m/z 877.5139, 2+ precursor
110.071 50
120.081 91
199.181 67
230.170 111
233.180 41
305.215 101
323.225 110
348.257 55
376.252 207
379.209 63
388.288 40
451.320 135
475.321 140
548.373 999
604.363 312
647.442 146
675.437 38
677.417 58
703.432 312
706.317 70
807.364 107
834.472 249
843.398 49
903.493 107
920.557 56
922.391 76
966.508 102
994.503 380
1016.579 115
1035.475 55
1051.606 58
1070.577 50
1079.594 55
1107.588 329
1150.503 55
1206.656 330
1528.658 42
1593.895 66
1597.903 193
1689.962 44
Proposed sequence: [TMTpro]-AVEVMC[Carbamidomethyl]IVPK[TMTpro]
Posterior probability: 99%
Lower-ranked matches: n/a
Modified residues: a TMTpro tag on the N-terminus, carbamidomethylation on C6 and a TMTpro tag on K10 | Elemental formula: C66[13C]14H138N14[15N]4O20S2 | Monoisotopic mass: 1753.0127 Da | Share of listed intensity explained: 71% | Bonds covered: 9 of 9 | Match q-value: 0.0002 | From protein: Triple functional domain protein (Trio, F1M0Z1) | Position in protein: 2132-2141 | Species: Rattus norvegicus | Order taken from the database: none
Identified fragments: 305.22 [intact tag], 348.26 [a1], 376.25 [b1], 451.32 [y1], 475.32 [b2], 548.37 [y2], 604.36 [b3], 647.44 [y3], 675.44 [a4], 703.43 [b4], 834.47 [b5], 920.56 [y5], 966.51 [a6], 994.50 [b6], 1051.61 [y6], 1079.59 [a7], 1107.59 [b7], 1206.66 [b8]

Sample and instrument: The biological source of the sample is Rattus norvegicus. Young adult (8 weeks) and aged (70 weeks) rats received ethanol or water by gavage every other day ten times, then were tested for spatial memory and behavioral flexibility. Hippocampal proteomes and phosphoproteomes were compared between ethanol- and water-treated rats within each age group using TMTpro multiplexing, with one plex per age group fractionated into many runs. Sample conditions: material: hippocampus; time: young adult (8 weeks old at start); tmt mix: ethanol gavage and water gavage rats; fraction: 11. The peptides result from digestion with trypsin. Instrument for these spectra: Q Exactive HF.